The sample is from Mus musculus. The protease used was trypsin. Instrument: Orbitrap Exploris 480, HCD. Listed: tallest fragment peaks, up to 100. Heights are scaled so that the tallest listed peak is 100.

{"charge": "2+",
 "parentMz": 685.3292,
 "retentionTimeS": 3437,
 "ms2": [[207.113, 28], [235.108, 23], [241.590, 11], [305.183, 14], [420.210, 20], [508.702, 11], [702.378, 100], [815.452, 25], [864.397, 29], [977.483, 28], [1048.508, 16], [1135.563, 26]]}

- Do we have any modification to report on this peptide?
  No, none.

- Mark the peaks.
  {"y3 +TGK": 305.183, "y4 +D": 420.210, "y8": 864.397, "y9 +L": 977.483, "b2 +YA": 235.108, "a2": 207.113}

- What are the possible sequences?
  {"YASALEDTVDTGK": "confident, 99%"}

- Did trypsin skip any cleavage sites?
  None present.

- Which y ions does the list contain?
  y3, y4, y8 and y9.

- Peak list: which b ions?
  b2.

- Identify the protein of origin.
  Protein ABHD15 (Abhd15, Q5F2F2), residues 286 to 298.